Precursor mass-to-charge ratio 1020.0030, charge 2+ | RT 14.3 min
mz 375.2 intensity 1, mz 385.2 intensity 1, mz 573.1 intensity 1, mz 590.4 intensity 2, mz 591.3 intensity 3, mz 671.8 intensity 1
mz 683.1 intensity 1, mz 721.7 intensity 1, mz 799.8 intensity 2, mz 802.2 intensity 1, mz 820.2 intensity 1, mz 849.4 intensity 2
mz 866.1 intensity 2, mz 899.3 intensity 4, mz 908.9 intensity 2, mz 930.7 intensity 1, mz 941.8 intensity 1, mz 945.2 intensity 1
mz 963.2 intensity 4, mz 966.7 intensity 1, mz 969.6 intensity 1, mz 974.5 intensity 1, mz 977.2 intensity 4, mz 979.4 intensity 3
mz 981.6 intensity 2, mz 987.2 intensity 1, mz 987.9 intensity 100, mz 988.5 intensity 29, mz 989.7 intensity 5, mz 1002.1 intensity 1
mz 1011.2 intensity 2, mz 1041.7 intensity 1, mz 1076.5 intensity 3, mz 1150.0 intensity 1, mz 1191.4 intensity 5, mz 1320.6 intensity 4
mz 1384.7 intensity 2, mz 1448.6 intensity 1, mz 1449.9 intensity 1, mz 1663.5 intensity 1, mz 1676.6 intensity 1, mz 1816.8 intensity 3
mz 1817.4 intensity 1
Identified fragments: 591.3 is y3 | 849.4 is y5 | 977.2 is y6 | 1076.5 is y7 | 1191.4 is y8 | 1320.6 is y9 | 963.2 is b6
Top candidate: [TMT6plex]-M[Oxidation]NVEEDVQEEQSK[TMT6plex]
Reliability: 0.90
Backbone bonds with an ion: 6 of 12
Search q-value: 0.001
Observed mass: 2037.991 Da
Stretches of unproven order: M1-E4, Q11-K13

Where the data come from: Derived from Homo sapiens. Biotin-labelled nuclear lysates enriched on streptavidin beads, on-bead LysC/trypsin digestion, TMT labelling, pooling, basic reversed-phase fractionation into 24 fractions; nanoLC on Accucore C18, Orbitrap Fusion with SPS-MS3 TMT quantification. Proteins were subjected to digestion with trypsin. The fragmentation method was CID, and the measurements were made on LTQ Orbitrap. Fragment masses are of low resolution, good to about 0.5 m/z.